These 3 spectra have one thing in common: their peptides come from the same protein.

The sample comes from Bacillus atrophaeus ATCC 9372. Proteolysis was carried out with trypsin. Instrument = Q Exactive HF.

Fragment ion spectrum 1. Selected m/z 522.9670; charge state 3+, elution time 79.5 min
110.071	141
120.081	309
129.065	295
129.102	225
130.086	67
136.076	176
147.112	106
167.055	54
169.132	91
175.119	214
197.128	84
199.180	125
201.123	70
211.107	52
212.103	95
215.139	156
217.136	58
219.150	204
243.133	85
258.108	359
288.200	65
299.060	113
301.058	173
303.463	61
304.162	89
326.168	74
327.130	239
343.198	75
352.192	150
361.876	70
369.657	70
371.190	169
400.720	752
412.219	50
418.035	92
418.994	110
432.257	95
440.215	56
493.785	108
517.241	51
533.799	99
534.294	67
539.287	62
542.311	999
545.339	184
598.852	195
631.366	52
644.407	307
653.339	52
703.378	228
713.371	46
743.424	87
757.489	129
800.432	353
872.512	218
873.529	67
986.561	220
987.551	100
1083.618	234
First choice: GAEILPNDIVIKER, 0.99
Assignments: 129.065 -> b2, 175.119 -> y1, 212.103 -> int PN, 215.139 -> int EI-CO, 243.133 -> int EI, 258.108 -> b3, 304.162 -> y2, 327.130 -> int PND, 343.198 -> a4, 371.190 -> b4, 432.257 -> y3, 440.215 -> int LPND, 493.785 -> y8²⁺, 533.799 -> y9-NH3²⁺, 542.311 -> y9²⁺, 545.339 -> y4, 598.852 -> y10²⁺, 644.407 -> y5, 757.489 -> y6, 872.512 -> y7, 986.561 -> y8, 1083.618 -> y9

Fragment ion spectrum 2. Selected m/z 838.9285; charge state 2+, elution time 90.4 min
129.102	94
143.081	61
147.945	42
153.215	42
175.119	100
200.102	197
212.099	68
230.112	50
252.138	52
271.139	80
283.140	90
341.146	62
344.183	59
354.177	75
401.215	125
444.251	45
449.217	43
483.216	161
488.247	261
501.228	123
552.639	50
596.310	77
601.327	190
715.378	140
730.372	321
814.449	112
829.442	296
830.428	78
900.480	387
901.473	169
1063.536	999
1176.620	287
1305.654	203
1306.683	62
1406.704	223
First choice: AAGATEIYAVELSPER, 0.99
Assignments: 143.081 -> b2, 175.119 -> y1, 200.102 -> b3, 230.112 -> int GAT, 271.139 -> b4, 344.183 -> int TEI, 354.177 -> b5-H2O, 401.215 -> y3, 483.216 -> b6-H2O, 488.247 -> y4, 501.228 -> b6, 596.310 -> b7-H2O, 601.327 -> y5, 730.372 -> y6, 829.442 -> y7, 900.480 -> y8, 1063.536 -> y9, 1176.620 -> y10, 1305.654 -> y11, 1406.704 -> y12

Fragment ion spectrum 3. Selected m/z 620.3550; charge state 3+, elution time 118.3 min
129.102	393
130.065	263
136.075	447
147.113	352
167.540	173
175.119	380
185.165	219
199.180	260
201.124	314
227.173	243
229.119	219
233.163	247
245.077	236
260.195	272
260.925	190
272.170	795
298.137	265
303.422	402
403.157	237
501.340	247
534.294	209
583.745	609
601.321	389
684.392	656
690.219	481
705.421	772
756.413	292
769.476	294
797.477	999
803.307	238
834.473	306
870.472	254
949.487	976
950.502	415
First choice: KIVLDDLIDEGFGALIK, 0.99
Assignments: 129.102 -> y1-H2O, 147.113 -> y1, 260.195 -> y2, 501.340 -> y5, 684.392 -> b6, 769.476 -> a7, 797.477 -> b7, 834.473 -> y8

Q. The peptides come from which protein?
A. Acetoin reductase/2,3-butanediol dehydrogenase (BATR1942_00630, A0ABM5LTJ7).

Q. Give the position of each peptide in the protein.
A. AAGATEIYAVELSPER (190-205), GAEILPNDIVIKER (272-285), KIVLDDLIDEGFGALIK (318-334).

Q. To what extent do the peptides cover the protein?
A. Covered: 47 of 346 residues = 14%.